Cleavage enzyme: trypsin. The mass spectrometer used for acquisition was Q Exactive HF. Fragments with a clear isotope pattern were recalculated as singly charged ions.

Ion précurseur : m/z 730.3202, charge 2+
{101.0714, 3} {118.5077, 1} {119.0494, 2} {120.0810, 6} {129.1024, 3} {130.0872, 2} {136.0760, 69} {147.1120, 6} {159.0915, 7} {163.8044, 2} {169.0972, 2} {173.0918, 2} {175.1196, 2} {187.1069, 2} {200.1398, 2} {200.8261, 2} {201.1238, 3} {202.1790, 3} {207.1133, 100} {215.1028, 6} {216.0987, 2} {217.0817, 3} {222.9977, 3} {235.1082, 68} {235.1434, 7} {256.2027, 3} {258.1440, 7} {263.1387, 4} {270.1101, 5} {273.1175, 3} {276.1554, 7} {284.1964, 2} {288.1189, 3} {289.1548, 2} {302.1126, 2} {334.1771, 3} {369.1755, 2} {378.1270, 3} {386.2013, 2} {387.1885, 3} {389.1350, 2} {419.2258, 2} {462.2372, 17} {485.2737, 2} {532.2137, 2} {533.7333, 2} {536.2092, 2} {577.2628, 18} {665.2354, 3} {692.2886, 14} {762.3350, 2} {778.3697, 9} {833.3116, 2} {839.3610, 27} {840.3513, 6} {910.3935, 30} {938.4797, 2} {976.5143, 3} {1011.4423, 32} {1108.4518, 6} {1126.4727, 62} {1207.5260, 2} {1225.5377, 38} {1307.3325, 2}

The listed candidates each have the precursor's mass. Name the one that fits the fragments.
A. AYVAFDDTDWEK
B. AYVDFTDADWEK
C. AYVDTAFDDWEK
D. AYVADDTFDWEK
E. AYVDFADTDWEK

The peptide is AYVDTAFDDWEK (C). Count the b and y ions that match: 8 for A, 9 for B, 12 for C, 8 for D and 9 for E.

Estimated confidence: very strong, 99%
Annotated peaks: {"a2": 207.1133, "imm(Y)": 136.0760, "b2": 235.1082, "y9": 1126.4727, "y10": 1225.5377, "y8": 1011.4423, "y7": 910.3935, "y6": 839.3610, "y4": 577.2628, "y3": 462.2372, "y5": 692.2886, "int(YV-28)": 235.1434, "y2-18": 258.1440, "y2": 276.1554, "imm(W)": 159.0915, "y9-18": 1108.4518, "imm(F)": 120.0810, "int(VD)": 215.1028, "y1": 147.1120, "int(DTA-18)": 270.1101, "int(YV)": 263.1387, "y1-18": 129.1024, "int(DT)": 217.0817, "int(DTA)": 288.1189, "int(FDD)": 378.1270, "b3": 334.1771, "int(VDTA)": 387.1885, "y10-18": 1207.5260, "int(TA)": 173.0918, "int(DW)": 302.1126, "int(VD-28)": 187.1069, "y1-17": 130.0872}